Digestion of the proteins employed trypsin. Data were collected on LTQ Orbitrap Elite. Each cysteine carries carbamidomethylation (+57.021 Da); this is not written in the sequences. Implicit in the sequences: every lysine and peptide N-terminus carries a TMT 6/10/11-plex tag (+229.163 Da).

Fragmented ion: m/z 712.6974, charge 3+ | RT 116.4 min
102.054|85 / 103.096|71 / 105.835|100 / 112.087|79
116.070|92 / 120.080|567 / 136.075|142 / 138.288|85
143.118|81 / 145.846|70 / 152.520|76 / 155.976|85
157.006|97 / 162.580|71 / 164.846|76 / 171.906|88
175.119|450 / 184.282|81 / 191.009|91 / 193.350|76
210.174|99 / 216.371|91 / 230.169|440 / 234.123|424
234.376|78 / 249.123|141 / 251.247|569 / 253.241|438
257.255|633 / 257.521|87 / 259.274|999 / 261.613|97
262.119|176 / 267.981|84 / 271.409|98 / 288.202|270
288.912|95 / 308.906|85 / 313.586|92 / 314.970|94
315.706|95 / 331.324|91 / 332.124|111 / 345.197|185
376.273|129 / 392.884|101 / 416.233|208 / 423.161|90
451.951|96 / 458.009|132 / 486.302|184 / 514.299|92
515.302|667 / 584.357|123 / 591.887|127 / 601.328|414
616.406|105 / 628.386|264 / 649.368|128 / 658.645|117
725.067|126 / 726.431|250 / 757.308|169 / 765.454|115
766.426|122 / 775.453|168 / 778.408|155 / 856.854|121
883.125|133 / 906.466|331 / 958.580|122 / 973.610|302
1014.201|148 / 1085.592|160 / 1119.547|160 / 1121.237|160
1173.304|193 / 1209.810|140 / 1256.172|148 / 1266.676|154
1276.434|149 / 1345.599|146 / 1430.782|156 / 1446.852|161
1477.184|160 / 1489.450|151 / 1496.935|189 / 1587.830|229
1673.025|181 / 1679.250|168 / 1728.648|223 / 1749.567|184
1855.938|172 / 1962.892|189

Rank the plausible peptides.
DAVIFTTDGDRDSPELR (99%)

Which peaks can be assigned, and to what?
{"y1": 175.119, "y2": 288.202, "y4": 514.299, "y5": 601.328, "b1": 345.197, "b2": 416.233, "b3": 515.302, "b4": 628.386, "b5": 775.453, "imm E": 102.054, "imm R-NH3": 112.087, "imm F": 120.080, "whole tag": 230.169}

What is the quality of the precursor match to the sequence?
Error in ppm: +0.3 (calculated m/z 712.6972).